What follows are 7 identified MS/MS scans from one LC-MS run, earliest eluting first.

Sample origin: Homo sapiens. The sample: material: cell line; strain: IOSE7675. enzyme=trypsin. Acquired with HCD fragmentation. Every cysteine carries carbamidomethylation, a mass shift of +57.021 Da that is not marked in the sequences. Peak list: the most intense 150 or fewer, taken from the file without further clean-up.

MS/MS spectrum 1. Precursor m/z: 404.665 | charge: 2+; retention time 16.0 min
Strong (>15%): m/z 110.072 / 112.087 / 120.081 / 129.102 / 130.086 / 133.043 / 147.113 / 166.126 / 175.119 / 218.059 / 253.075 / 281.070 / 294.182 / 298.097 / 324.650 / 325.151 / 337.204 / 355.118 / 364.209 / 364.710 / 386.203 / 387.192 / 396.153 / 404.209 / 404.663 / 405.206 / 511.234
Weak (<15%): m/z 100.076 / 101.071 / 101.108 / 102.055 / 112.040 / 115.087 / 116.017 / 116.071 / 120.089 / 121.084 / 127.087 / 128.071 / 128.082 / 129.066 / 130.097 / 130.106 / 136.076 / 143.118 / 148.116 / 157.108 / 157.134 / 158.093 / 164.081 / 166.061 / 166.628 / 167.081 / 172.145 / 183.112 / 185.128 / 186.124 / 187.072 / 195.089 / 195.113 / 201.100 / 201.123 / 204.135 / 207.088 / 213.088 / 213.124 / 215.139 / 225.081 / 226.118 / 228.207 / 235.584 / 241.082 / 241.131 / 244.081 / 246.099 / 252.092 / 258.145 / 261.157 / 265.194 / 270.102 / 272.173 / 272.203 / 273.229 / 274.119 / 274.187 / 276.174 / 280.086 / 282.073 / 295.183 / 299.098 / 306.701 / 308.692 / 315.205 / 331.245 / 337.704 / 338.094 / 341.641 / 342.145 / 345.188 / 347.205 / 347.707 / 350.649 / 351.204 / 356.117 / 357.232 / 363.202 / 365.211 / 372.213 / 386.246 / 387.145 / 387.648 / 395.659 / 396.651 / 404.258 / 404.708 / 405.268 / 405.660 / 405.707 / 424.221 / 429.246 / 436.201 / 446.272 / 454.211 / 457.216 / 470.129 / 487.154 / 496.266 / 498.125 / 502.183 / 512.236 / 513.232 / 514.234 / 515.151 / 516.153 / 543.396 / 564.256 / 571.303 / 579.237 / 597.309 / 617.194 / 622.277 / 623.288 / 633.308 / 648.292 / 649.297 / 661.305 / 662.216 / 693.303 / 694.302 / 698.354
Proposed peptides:
#1 CHGCFK - almost certain, 98%
Monoisotopic mass: 807.3156 Da; Species: Homo sapiens; Residues the ladder does not order: none
Peak assignments: 101.108 imm. K | 110.072 imm. H | 120.081 imm. F | 121.084 imm. F isotope | 129.102 y1-H2O | 130.086 y1-NH3 | 130.106 y1-H2O isotope | 133.043 a1 | 147.113 y1 | 148.116 y1 isotope | 270.102 a2 | 280.086 b2-H2O | 294.182 y2 | 295.183 y2 isotope | 298.097 b2 | 299.098 b2 isotope | 324.650 y5++ | 325.151 y5++ isotope | 355.118 b3 | 395.659 prec-H2O++ | 396.153 prec-NH3++ | 396.651 prec-NH3++ isotope | 404.663 prec++ | 436.201 y3-H2O | 454.211 y3 | 487.154 a4 | 502.183 internal-HGCF | 511.234 y4 | 512.236 y4 isotope | 515.151 b4 | 516.153 b4 isotope | 648.292 y5 | 649.297 y5 isotope | 662.216 b5

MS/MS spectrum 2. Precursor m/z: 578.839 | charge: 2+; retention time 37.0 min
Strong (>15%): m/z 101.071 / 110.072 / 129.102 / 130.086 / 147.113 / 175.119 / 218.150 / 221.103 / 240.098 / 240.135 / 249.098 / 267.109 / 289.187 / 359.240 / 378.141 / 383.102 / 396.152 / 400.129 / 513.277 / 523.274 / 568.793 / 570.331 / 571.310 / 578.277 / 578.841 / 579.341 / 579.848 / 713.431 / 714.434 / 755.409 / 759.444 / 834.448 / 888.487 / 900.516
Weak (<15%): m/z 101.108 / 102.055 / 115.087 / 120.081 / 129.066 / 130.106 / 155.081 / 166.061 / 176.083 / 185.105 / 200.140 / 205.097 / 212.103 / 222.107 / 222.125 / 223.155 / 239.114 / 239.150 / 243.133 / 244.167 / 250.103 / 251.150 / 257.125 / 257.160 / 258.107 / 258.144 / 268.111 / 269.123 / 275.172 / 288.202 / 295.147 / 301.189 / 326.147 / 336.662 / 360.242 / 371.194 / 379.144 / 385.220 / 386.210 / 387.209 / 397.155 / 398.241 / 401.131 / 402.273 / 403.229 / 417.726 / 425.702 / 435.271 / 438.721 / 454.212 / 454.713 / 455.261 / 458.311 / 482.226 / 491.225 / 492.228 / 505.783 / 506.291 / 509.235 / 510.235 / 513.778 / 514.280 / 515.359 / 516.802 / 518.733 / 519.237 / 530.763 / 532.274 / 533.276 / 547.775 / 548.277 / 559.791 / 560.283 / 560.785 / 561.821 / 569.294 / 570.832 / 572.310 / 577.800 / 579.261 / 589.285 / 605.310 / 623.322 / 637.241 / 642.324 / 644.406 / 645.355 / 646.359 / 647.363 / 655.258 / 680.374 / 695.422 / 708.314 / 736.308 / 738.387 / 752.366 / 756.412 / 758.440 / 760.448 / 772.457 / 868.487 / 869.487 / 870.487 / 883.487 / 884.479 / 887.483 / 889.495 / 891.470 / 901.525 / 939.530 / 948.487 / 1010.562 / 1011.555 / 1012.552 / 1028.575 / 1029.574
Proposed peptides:
#1 KQQQEILAAK - almost certain, 99%
Monoisotopic mass: 1155.6612 Da; Species: Homo sapiens; Residues the ladder does not order: none
Peak assignments: 101.071 imm. Q | 101.108 a1 | 102.055 imm. E | 129.102 y1-H2O | 130.086 y1-NH3 | 130.106 y1-H2O isotope | 147.113 y1 | 200.140 y2-H2O | 218.150 y2 | 239.150 b2-H2O | 240.135 b2-NH3 | 257.160 b2 | 289.187 y3 | 371.194 internal-QEI | 385.220 b3 | 402.273 y4 | 505.783 b9++ | 513.277 b4 | 514.280 b4 isotope | 515.359 y5 | 570.331 prec-NH3++ | 570.832 prec-NH3++ isotope | 578.841 prec++ | 579.341 prec++ isotope | 579.848 prec++ 2nd isotope | 642.324 b5 | 644.406 y6 | 738.387 b6-NH3 | 755.409 b6 | 756.412 b6 isotope | 772.457 y7 | 868.487 b7 | 869.487 b7 isotope | 870.487 b7 2nd isotope | 883.487 y8-NH3 | 900.516 y8 | 901.525 y8 isotope | 939.530 b8 | 1010.562 b9 | 1011.555 y9-NH3 | 1012.552 y9-NH3 isotope | 1028.575 y9 | 1029.574 y9 isotope

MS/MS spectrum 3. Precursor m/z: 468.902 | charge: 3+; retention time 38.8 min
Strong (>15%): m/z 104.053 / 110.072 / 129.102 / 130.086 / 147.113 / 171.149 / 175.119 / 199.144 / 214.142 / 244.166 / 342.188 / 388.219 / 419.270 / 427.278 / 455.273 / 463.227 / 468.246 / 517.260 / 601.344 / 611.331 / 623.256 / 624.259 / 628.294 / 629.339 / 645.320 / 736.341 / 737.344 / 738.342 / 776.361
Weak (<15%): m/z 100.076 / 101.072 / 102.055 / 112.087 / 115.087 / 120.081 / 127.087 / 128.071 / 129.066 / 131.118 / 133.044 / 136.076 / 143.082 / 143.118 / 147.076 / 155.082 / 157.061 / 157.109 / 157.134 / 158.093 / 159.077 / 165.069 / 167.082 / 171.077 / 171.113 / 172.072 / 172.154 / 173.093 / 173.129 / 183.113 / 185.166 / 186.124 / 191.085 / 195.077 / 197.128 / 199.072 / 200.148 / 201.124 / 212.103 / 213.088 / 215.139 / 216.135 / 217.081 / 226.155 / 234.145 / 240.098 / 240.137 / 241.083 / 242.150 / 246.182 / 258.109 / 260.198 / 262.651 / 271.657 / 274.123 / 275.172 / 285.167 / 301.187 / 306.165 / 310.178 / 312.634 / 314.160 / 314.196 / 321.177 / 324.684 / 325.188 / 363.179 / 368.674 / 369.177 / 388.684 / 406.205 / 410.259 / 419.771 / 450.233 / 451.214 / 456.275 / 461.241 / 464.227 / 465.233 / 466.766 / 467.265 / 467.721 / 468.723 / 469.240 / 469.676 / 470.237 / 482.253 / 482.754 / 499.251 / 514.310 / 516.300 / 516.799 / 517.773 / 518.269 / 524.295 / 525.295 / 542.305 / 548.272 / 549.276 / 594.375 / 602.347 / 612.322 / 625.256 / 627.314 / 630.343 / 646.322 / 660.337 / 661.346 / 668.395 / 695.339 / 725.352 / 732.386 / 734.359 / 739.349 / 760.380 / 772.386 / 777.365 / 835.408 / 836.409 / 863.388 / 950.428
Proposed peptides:
#1 RQGISSMQESGPK - almost certain, 99%
Monoisotopic mass: 1403.6827 Da; Species: Homo sapiens; Residues the ladder does not order: R1-Q2
Peak assignments: 101.072 imm. Q | 102.055 imm. E | 104.053 imm. M | 112.087 imm. R-NH3 | 127.087 internal-GP-CO | 129.102 y1-H2O | 130.086 y1-NH3 | 143.118 internal-GI-CO | 147.113 y1 | 155.082 internal-GP | 171.113 internal-GI | 173.129 internal-IS-CO | 183.113 internal-IS-H2O | 199.072 internal-ES-H2O | 201.124 internal-IS | 217.081 internal-ES | 226.155 y2-H2O | 240.098 internal-QE-H2O | 244.166 y2 | 258.109 internal-QE | 262.651 b5-H2O++ | 271.657 b5++ | 285.167 b2 | 301.187 y3 | 306.165 b6-H2O++ | 314.160 y6-H2O++ | 314.196 a3 | 342.188 b3 | 388.219 y4 | 388.684 y7++ | 427.278 a4 | 455.273 b4 | 456.275 b4 isotope | 463.227 prec-NH3+++ | 499.251 y5-H2O | 514.310 a5 | 517.260 y5 | 524.295 b5-H2O | 525.295 b5-H2O isotope | 542.305 b5 | 601.344 a6 | 602.347 a6 isotope | 611.331 b6-H2O | 627.314 y6-H2O | 628.294 y6-NH3 | 629.339 b6 | 630.343 b6 isotope | 645.320 y6 | 646.322 y6 isotope | 732.386 a7 | 760.380 b7 | 776.361 y7 | 777.365 y7 isotope | 863.388 y8 | 950.428 y9
Probably co-isolated: VVLCGGSSR (2+), giving 175.119 y1 | 199.144 b2 | 406.205 y4 | 623.256 y6 | 736.341 y7 | 835.408 y8

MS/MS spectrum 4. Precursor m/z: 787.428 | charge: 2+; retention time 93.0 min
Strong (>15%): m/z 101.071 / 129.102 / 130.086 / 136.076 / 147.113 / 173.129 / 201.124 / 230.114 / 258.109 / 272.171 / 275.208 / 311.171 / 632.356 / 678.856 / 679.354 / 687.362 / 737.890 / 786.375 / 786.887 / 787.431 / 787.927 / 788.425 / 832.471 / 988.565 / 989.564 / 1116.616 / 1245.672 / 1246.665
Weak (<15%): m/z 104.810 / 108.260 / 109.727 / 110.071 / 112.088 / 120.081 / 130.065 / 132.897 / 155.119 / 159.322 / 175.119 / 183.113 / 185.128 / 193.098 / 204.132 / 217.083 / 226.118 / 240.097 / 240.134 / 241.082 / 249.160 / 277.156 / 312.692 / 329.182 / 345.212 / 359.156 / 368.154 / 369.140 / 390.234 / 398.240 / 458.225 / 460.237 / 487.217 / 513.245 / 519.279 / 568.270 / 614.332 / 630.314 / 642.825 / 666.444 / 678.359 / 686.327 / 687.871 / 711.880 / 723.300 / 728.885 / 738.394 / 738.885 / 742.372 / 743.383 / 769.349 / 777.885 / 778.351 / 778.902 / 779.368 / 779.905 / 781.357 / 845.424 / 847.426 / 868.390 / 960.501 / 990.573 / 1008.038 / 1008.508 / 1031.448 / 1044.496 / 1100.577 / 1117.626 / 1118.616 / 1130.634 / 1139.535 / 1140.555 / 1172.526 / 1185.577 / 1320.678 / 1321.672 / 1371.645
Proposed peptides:
#1 VTQEQGVSLLEDKK - almost certain, 99%
Monoisotopic mass: 1572.8359 Da; Species: Homo sapiens; Residues the ladder does not order: G6-V7, S8-L9
Peak assignments: 101.071 imm. Q | 129.102 y1-H2O | 130.086 y1-NH3 | 147.113 y1 | 173.129 a2 | 183.113 b2-H2O | 201.124 b2 | 230.114 internal-TQ | 240.097 internal-QE-H2O | 258.109 internal-QE | 275.208 y2 | 311.171 b3-H2O | 329.182 b3 | 359.156 internal-TQE | 390.234 y3 | 458.225 b4 | 487.217 internal-TQEQ | 519.279 y4 | 568.270 b5-H2O | 614.332 y11-H2O++ | 632.356 y5 | 678.359 y12-H2O++ | 678.856 y12-NH3++ | 679.354 y12-NH3++ isotope | 687.362 y12++ | 728.885 y13-H2O++ | 737.890 y13++ | 738.394 y13++ isotope | 742.372 b7 | 778.902 prec-NH3++ | 832.471 y7 | 988.565 y9 | 989.564 y9 isotope | 990.573 y9 2nd isotope | 1116.616 y10 | 1117.626 y10 isotope | 1245.672 y11 | 1246.665 y11 isotope

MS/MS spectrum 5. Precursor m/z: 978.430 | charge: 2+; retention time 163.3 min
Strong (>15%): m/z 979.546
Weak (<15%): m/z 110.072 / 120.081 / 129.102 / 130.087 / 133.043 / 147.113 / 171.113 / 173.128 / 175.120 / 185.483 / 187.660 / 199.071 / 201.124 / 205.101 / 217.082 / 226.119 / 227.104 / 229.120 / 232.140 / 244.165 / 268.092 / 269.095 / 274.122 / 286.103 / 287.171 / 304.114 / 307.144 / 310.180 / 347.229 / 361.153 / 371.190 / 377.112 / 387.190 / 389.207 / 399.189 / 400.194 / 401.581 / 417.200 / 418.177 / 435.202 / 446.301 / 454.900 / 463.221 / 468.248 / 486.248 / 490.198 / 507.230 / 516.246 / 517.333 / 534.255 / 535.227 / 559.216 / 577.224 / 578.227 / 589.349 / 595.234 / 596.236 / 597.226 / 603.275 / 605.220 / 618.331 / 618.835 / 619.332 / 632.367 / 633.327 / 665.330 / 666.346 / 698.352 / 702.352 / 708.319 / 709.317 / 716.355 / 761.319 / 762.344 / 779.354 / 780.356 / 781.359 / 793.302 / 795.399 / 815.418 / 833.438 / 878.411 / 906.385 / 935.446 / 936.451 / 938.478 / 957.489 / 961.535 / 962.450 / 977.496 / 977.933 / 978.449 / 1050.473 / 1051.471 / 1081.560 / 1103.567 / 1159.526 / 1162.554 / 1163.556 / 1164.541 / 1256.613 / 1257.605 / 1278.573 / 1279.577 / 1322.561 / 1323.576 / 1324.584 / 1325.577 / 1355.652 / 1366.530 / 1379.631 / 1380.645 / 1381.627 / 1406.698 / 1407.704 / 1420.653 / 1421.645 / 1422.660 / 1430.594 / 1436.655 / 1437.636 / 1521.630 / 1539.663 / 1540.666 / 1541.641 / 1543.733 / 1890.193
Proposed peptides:
#1 DTSICTDLDGVALCQCK - almost certain, 99%
Monoisotopic mass: 1954.8434 Da; Species: Homo sapiens; Residues the ladder does not order: D1-T2
Peak assignments: 129.102 y1-H2O | 130.087 y1-NH3 | 133.043 imm. C(cam) | 147.113 y1 | 171.113 internal-VA | 173.128 internal-SI-CO | 199.071 b2-H2O | 201.124 internal-SI | 217.082 b2 | 229.120 internal-DL | 274.122 internal-IC | 286.103 b3-H2O | 304.114 b3 | 307.144 y2 | 361.153 internal-SIC | 377.112 internal-CTD | 389.207 a4 | 399.189 b4-H2O | 400.194 b4-H2O isotope | 417.200 b4 | 418.177 y3-NH3 | 435.202 y3 | 490.198 internal-ICTD | 559.216 b5-H2O | 577.224 b5 | 578.227 b5 isotope | 595.234 y4 | 596.236 y4 isotope | 708.319 y5 | 709.317 y5 isotope | 761.319 y13-H2O++ | 779.354 y6 | 780.356 y6 isotope | 781.359 y6 2nd isotope | 793.302 b7 | 878.411 y7 | 906.385 b8 | 935.446 y8 | 936.451 y8 isotope | 1050.473 y9 | 1051.471 y9 isotope | 1163.556 y10 | 1278.573 y11 | 1279.577 y11 isotope | 1379.631 y12 | 1380.645 y12 isotope | 1539.663 y13 | 1540.666 y13 isotope

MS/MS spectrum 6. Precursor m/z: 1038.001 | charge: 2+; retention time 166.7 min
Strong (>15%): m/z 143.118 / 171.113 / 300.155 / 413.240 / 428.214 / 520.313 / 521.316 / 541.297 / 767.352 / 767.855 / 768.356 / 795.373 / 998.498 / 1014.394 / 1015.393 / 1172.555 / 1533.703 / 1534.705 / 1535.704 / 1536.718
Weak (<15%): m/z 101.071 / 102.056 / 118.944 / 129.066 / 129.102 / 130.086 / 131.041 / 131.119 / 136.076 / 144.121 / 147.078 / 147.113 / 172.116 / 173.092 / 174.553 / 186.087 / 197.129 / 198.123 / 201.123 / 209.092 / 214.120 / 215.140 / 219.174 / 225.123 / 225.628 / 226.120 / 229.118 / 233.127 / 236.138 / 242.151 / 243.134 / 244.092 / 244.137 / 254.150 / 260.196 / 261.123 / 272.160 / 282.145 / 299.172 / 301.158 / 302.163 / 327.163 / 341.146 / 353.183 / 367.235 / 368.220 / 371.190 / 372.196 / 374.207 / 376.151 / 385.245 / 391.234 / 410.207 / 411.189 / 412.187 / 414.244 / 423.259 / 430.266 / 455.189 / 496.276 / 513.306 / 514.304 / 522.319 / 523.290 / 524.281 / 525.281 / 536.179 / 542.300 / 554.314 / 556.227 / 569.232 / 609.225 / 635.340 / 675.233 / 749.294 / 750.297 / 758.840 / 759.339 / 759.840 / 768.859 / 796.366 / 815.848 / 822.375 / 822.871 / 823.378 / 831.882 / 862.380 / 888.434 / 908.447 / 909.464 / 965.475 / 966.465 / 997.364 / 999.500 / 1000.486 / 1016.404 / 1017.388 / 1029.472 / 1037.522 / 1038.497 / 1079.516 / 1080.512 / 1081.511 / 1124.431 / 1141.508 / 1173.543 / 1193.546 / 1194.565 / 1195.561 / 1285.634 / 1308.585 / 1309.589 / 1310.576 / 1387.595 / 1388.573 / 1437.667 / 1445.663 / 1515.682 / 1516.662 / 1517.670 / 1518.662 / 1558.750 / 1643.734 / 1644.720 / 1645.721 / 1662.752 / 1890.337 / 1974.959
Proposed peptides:
#1 GLELQPQDNNGLCDPYIK at M+1 - highly likely, 90%
Monoisotopic mass: 2072.9837 Da; Species: Homo sapiens; Residues the ladder does not order: G1-L2, P6-Q7, D8-N9
Peak assignments: 101.071 imm. Q | 102.056 imm. E | 129.102 y1-H2O | 130.086 y1-NH3 | 136.076 imm. Y | 143.118 a2 | 144.121 a2 isotope | 147.113 y1 | 171.113 b2 | 172.116 b2 isotope | 198.123 internal-QP-CO | 215.140 internal-LE-CO | 225.123 internal-LE-H2O | 226.120 internal-QP | 233.127 internal-PY-CO | 242.151 internal-LQ | 243.134 internal-LE | 244.092 internal-QD | 244.137 internal-LE isotope | 260.196 y2 | 261.123 internal-PY | 272.160 a3 | 282.145 b3-H2O | 300.155 b3 | 301.158 b3 isotope | 302.163 b3 2nd isotope | 341.146 internal-PQD | 353.183 internal-ELQ-H2O | 371.190 internal-ELQ | 372.196 internal-ELQ isotope | 374.207 internal-PYI | 376.151 internal-DPY | 385.245 a4 | 413.240 b4 | 414.244 b4 isotope | 423.259 y3 | 455.189 internal-PQDN | 513.306 a5 | 514.304 a5 isotope | 520.313 y4 | 521.316 y4 isotope | 522.319 y4 2nd isotope | 523.290 b5-H2O | 536.179 internal-CDPY | 541.297 b5 | 542.300 b5 isotope | 569.232 internal-PQDNN | 635.340 y5 | 758.840 y13-NH3++ | 759.339 y13-NH3++ isotope | 759.840 y13-NH3++ 2nd isotope | 767.352 y13++ | 767.855 y13++ isotope | 768.356 y13++ 2nd isotope | 768.859 y13++ 3rd isotope | 795.373 y6 | 822.375 y14-H2O++ | 822.871 y14-H2O++ isotope | 823.378 y14-H2O++ 2nd isotope | 908.447 y7 | 965.475 y8 | 1079.516 y9 | 1080.512 y9 isotope | 1081.511 y9 2nd isotope | 1308.585 y11 | 1309.589 y11 isotope | 1515.682 y13-H2O | 1516.662 y13-NH3 | 1517.670 y13-NH3 isotope | 1518.662 y13-NH3 2nd isotope | 1533.703 y13 | 1534.705 y13 isotope | 1535.704 y13 2nd isotope | 1536.718 y13 3rd isotope | 1643.734 y14-H2O | 1644.720 y14-NH3 | 1645.721 y14-NH3 isotope
Probably co-isolated: ATGQCLCLPNVIGQNCDR (2+), giving 173.092 b2 | 749.294 y6 | 862.380 y7 | 1285.634 y11 | 1445.663 y12 | 1558.750 y13

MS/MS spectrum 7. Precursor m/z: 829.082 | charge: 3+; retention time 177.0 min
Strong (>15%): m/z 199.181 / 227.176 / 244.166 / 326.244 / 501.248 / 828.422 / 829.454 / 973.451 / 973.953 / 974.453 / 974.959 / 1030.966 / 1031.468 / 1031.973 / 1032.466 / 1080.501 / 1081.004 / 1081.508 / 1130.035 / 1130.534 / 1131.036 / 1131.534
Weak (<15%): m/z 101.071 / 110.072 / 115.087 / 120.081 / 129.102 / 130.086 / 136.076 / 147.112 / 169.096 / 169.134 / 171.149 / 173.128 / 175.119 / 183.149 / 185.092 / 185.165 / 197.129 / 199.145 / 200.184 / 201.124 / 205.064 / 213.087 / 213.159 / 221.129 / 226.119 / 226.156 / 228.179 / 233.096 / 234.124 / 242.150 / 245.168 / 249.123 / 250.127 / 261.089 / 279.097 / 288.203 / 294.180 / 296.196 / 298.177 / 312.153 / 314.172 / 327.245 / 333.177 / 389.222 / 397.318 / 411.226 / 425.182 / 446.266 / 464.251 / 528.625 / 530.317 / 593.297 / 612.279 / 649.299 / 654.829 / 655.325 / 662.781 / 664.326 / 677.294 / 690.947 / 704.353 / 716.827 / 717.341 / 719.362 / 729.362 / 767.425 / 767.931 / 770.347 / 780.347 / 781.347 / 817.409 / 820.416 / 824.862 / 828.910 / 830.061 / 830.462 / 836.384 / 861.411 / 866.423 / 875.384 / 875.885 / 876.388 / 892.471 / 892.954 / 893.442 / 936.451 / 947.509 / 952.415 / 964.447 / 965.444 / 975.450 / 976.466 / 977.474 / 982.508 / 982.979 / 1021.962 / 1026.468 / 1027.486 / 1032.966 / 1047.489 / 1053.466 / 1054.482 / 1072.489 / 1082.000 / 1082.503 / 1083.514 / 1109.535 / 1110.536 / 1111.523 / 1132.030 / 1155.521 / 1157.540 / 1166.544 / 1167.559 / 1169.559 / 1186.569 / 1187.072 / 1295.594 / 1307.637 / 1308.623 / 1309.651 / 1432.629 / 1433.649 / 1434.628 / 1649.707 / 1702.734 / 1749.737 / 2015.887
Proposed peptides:
#1 ILVVDPVTSEHELTCQAEGYPK - almost certain, 99%
Monoisotopic mass: 2484.2206 Da; Species: Homo sapiens; Residues the ladder does not order: P6-V7, C15-Q16, G19-Y20
Peak assignments: 101.071 imm. Q | 110.072 imm. H | 129.102 y1-H2O | 130.086 y1-NH3 | 136.076 imm. Y | 147.112 y1 | 169.134 internal-PV-CO | 171.149 internal-VV-CO | 173.128 internal-VT-CO | 185.092 internal-DP-CO | 185.165 internal-LV-CO | 197.129 internal-PV | 199.145 internal-VV | 199.181 a2 | 200.184 a2 isotope | 201.124 internal-VT | 213.087 internal-DP | 213.159 internal-LV | 226.156 y2-H2O | 227.176 b2 | 228.179 b2 isotope | 244.166 y2 | 245.168 y2 isotope | 298.177 internal-PVT | 312.153 internal-VDP | 314.172 internal-VVD | 326.244 b3 | 327.245 b3 isotope | 411.226 internal-VVDP | 464.251 y4 | 593.297 y5 | 664.326 y6 | 716.827 y12++ | 767.425 b14++ | 767.931 b14++ isotope | 781.347 y13++ | 824.862 y14++ | 875.384 y15++ | 875.885 y15++ isotope | 876.388 y15++ 2nd isotope | 952.415 y8 | 964.447 y17-H2O++ | 973.451 y17++ | 973.953 y17++ isotope | 974.453 y17++ 2nd isotope | 974.959 y17++ 3rd isotope | 1021.962 y18-H2O++ | 1030.966 y18++ | 1031.468 y18++ isotope | 1031.973 y18++ 2nd isotope | 1032.466 y18++ 3rd isotope | 1053.466 y9 | 1080.501 y19++ | 1081.004 y19++ isotope | 1081.508 y19++ 2nd isotope | 1082.000 y19++ 3rd isotope | 1130.035 y20++ | 1130.534 y20++ isotope | 1131.036 y20++ 2nd isotope | 1131.534 y20++ 3rd isotope | 1166.544 y10 | 1186.569 y21++ | 1187.072 y21++ isotope | 1295.594 y11 | 1432.629 y12